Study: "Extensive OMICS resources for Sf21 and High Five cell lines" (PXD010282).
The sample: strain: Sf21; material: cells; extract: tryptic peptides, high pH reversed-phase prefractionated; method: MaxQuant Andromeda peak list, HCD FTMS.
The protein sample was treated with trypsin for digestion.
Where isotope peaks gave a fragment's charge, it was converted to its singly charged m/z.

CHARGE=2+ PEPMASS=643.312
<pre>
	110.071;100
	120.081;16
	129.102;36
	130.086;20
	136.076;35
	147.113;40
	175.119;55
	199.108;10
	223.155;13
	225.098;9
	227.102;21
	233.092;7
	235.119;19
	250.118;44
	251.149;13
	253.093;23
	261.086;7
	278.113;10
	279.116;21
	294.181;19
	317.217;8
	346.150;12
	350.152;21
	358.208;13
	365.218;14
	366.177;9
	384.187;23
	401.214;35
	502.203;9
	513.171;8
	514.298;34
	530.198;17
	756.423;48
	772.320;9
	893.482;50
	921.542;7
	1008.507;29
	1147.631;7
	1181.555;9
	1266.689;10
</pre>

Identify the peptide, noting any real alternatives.
NYDHIEIPER
Probability correct: 99%
Alternative assignments: none in contention

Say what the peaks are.
Imm-H = 110.071 | Imm-Y = 136.076 | y1 = 175.119 | internal PE-CO = 199.108 | internal HI-CO = 223.155 | internal DH-CO = 225.098 | internal PE = 227.102 | a2 = 250.118 | internal HI = 251.149 | internal DH = 253.093 | b2-NH3 = 261.086 | b2 = 278.113 | internal DHI = 366.177 | y3-NH3 = 384.187 | y3 = 401.214 | a4 = 502.203 | b4-NH3 = 513.171 | y4 = 514.298 | b4 = 530.198 | y6 = 756.423 | b6 = 772.320 | y7 = 893.482 | y8 = 1008.507

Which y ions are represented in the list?
y1, y3, y4, y6, y7 and y8.

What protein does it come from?
Large ribosomal subunit protein uL16m (LOC118266901, A0A2H1WHI6, Spodoptera frugiperda), residues 34 to 43 (not unique: other genes encoding it, 1).

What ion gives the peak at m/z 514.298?
That peak, m/z 514.298, is y4: the last 4 residues (IPER), charge 1+.